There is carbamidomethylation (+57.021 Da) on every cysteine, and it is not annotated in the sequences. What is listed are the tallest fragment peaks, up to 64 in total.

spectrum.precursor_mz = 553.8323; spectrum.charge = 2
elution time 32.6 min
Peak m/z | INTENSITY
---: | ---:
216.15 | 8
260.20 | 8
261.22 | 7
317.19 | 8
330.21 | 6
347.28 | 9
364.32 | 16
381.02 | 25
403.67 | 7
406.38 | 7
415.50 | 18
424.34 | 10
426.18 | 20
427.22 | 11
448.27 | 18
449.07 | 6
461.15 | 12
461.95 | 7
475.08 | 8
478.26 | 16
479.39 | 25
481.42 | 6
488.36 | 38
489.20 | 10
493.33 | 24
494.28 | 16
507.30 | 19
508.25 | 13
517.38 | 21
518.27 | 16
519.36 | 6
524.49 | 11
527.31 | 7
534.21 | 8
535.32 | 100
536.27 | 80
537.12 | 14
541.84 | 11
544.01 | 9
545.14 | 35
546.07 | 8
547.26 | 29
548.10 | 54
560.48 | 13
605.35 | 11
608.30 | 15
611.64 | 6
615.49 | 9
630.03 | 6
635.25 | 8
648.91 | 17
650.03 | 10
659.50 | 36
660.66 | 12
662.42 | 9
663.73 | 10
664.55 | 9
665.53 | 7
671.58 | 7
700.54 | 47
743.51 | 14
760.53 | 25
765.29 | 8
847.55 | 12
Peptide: HLIPVVTSQL 99%
Modifications: none
Formula: C51H87N13O14
Monoisotopic mass: 1105.6495 Da
Mass error: +0.5 ppm
Matched intensity: 25%
Bond coverage: 6 of 9
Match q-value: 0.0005
From protein: Bile acid-CoA:amino acid N-acyltransferase (BAAT, F7CVD9)
Residues: 460-469
Observed mass: 1105.650 Da
Stretches of unproven order: H1-I3, P4-V5
Fragment annotation: y2 = 260.20 | y3-NH3 = 330.21 | y3 = 347.28 | b3 = 364.32 | y4 = 448.27 | b9 2+ = 488.36 | precursor-H2O 2+ = 545.14 | y5 = 547.26 | b5 = 560.48 | b6 = 659.50 | b6 isotope = 660.66 | y7 = 743.51 | b7 = 760.53 | b8 = 847.55

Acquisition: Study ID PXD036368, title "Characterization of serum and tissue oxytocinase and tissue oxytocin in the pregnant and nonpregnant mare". The specimen is from Equus caballus. Proteolysis was carried out with trypsin. Spectrometer: Orbitrap Fusion. Expect fragment mass errors of up to 0.5 m/z.